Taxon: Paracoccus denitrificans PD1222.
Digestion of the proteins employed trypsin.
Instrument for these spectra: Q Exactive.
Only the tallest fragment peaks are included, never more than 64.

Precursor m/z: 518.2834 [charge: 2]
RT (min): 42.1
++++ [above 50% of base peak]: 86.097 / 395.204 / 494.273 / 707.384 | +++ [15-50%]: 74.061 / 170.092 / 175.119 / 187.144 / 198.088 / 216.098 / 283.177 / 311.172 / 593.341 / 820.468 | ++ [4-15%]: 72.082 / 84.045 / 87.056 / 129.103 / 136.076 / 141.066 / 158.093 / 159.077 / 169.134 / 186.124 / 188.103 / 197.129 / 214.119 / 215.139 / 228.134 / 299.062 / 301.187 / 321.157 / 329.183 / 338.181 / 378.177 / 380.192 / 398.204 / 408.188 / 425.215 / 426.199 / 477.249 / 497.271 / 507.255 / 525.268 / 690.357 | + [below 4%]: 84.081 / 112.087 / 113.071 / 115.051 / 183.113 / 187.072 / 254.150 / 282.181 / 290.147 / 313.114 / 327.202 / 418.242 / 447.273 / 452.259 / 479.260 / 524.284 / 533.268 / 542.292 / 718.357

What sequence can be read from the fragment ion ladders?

The 2+ precursor ion, m/z 518.2834, has neutral mass 1034.552 Da.

y series, C-terminal residue first, counted from water plus a proton (19.018):
y1 175.119: +156.101 = R
y2 338.181: +163.062 = Y
y3 395.204: +57.023 = G
y4 494.273: +99.069 = V
y5 593.341: +99.068 = V
y6 707.384: +114.043 = N
y7 820.468: +113.084 = L/I
Subtracting the last y ion from MH+: 215.09 = a gap (could be N + T, or Q + S, in either order)

From a start of one proton (1.007), the b ions read from the N-terminal end:
b? 115.051: +114.044 = perhaps N, or G + G
b? 216.098: +101.047 = T
b? 329.183: +113.085 = L/I
b? 542.292: +213.109 = a gap (could be G + R, or N + V, in either order)

These steps get as far as <114.044>TLNVVGYR, leaving the gaps open. L is written for L/I.

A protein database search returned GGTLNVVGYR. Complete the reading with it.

- GG: calculated 114.043, observed 114.044
Whole peptide: calculated 1034.551 Da, measured 1034.552.

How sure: high
Marked peaks: [(175.119, "y1"), (338.181, "y2"), (395.204, "y3"), (494.273, "y4"), (593.341, "y5"), (707.384, "y6"), (820.468, "y7"), (115.051, "b2"), (216.098, "b3"), (329.183, "b4"), (542.292, "b6"), (158.093, "y1-17"), (321.157, "y2-17"), (378.177, "y3-17"), (477.249, "y4-17"), (690.357, "y6-17"), (452.259, "y8-18^2"), (198.088, "b3-18"), (311.172, "b4-18"), (425.215, "b5-18"), (426.199, "b5-17"), (524.284, "b6-18"), (525.268, "b6-17"), (87.056, "a2"), (188.103, "a3"), (301.187, "a4"), (141.066, "internal-GT-18"), (159.077, "internal-GT"), (186.124, "internal-NV-28"), (187.144, "internal-TL-28"), (197.129, "internal-TL-18"), (214.119, "internal-NV"), (215.139, "internal-TL"), (228.134, "internal-LN"), (327.202, "internal-LNV"), (72.082, "imm V"), (74.061, "imm T"), (86.097, "imm L/I"), (112.087, "imm R-17"), (136.076, "imm Y")]